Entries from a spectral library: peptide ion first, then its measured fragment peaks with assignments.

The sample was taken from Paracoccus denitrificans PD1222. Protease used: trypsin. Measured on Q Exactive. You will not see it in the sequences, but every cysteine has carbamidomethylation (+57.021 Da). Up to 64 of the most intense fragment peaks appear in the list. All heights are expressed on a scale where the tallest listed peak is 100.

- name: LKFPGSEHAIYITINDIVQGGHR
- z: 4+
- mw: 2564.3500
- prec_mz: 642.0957
185.166  4
187.145  14 (internal IT-28)
199.180  8
201.124  16
215.140  14 (internal IT)
228.135  13 (internal IN)
230.078  13 (internal ND)
242.187  41 (b(2))
249.160  8 (internal IY-28)
269.130  12 (y(5)-17^2)
277.156  10 (internal IY)
300.156  24
304.166  20
314.208  11
327.178  9 (y(6)^2)
343.161  15 (internal IND)
360.193  8
369.200  7 (y(3))
371.245  8 (b(3)-18)
389.255  35 (b(3))
396.188  7
426.222  59 (y(4))
428.207  4
444.210  14 (internal TIND)
481.275  4
484.254  8 (b(9)^2)
484.752  9 (b(9)^2 iso1)
526.266  8
536.272  7
537.255  13 (y(5)-17)
554.280  95 (y(5))
579.252  4 (internal PGSEHA)
600.297  4
605.310  10
622.327  12 (b(11)^2)
653.348  100 (y(6))
671.449  14
692.338  12
706.348  4
720.389  18 (b(13)-18^2)
729.389  16 (b(13)^2)
759.435  34
766.430  17 (y(7))
777.431  10 (b(14)-17^2)
800.492  13
839.407  12
855.403  10
871.529  29
881.463  20 (y(8))
900.464  16 (b(16)^2)
922.444  4
968.490  8
969.484  10
984.612  8
995.501  44 (y(9))
1002.461  13
1051.518  7
1080.582  8 (b(10))
1108.583  8 (y(10))
1115.555  7
1198.588  8
1199.599  8
1209.632  10 (y(11))
1411.678  7
END
Probability correct: 99%

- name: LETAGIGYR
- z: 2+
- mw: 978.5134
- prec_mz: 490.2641
70.066  4
72.082  3
74.061  2 (imm. T)
84.045  4 (imm. E-18)
84.082  8
86.097  100 (imm. L/I)
88.040  1
102.056  9 (imm. E)
104.053  2
110.072  8
120.081  6
129.066  1 (internal AG)
129.103  8
130.087  9
136.076  3 (imm. Y)
141.066  1
143.118  3
145.097  7 (internal TA-28)
147.113  14
157.134  7
158.093  1 (y(1)-17)
159.076  13
173.092  5 (internal TA)
175.119  9 (y(1))
183.113  1
185.128  4
187.071  6
197.129  3
201.124  2
213.087  2
215.139  47 (a(2))
230.114  2 (internal TAG)
235.108  1
237.135  2
243.134  30 (b(2))
244.093  8
266.124  1
315.131  1
317.218  3
326.171  4 (b(3)-18)
333.719  4
338.183  1 (y(2))
344.181  3 (b(3))
365.194  2
378.177  3 (y(3)-17)
395.205  15 (y(3))
397.748  5
408.225  2
430.303  4
433.264  3
452.187  2
508.289  4 (y(4))
523.265  1
529.372  3
551.260  2
565.311  21 (y(5))
636.347  16 (y(6))
666.426  5
693.370  2
721.365  3
737.393  47 (y(7))
794.511  4
848.429  5 (y(8)-18)
866.438  9 (y(8))
END
Probability correct: 99%

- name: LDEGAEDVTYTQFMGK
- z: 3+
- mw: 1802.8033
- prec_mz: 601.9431
129.103  27 (y(1)-18)
130.087  15 (y(1)-17)
136.076  79 (imm. Y)
143.119  19
147.113  18 (y(1))
157.134  22
169.134  20
170.060  6
171.113  5
173.129  5
175.119  45
183.113  14
185.129  16
185.165  34
186.124  7 (y(2)-18)
187.145  6
197.129  17
199.180  7
201.086  9
201.124  27 (a(2))
204.134  30 (y(2))
212.103  8
213.160  30
227.067  5
229.119  33 (b(2))
230.114  19
237.122  27
245.077  16
258.109  16 (internal EGA)
268.165  8
288.204  25
295.149  16
302.100  7 (internal DEG)
316.115  8 (internal AED)
335.176  9 (y(3))
349.189  6
373.137  15 (internal DEGA)
377.176  6
377.216  19
418.696  8
482.246  23 (y(4))
492.240  8
502.179  6
556.346  14
589.295  100
593.281  6 (y(5)-17)
610.304  9 (y(5))
615.268  6 (b(6))
704.324  25
711.348  47 (y(6))
730.290  17 (b(7))
737.401  6
771.379  6
772.380  18
789.412  6
835.381  9
836.383  21
873.435  7
874.417  38 (y(7))
886.464  7
975.462  29 (y(8))
1005.525  15
1020.508  8
1092.548  9
END
Probability correct: 99%